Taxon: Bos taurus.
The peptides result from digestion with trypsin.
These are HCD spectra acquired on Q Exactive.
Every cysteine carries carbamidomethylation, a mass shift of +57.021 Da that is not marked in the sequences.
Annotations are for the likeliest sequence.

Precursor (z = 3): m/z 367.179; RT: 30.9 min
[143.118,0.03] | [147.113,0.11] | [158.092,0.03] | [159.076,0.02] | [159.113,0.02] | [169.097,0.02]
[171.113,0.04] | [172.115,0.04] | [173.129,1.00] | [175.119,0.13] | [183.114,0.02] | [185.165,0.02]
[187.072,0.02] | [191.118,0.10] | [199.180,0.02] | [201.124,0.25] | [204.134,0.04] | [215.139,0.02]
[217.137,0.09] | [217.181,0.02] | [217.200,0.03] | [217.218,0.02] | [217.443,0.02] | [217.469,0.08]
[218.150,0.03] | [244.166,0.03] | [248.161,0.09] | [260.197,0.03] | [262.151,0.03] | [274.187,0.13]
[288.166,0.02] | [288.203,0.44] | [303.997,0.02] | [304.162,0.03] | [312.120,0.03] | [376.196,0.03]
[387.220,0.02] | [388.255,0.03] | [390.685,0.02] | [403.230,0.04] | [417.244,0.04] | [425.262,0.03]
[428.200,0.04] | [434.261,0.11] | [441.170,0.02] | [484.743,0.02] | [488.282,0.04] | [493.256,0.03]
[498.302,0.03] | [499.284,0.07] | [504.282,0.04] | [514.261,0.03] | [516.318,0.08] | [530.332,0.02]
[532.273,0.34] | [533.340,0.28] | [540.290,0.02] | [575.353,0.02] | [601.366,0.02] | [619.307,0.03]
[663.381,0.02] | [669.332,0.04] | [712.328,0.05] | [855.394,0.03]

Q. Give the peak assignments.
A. 158.092 = y1-NH3; 175.119 = y1; 217.137 = a2; 288.203 = y2; 390.685 = y6-H2O(2+); 425.262 = y3; 428.200 = y7(2+); 484.743 = y8(2+); 540.290 = y4; 669.332 = y5; 855.394 = y7

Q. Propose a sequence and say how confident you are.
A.
1) MLGEEDHLR (99%)

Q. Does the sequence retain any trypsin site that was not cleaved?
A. Zero missed sites.

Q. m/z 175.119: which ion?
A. The m/z 175.119 peak is y1, meaning the last residue (R), charge 1+.

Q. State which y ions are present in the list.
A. y1, y2, y3, y4, y5, y7 and y8.

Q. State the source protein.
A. Serpin B8 (SERPINB8, Q5BIR5), residues 18 to 26.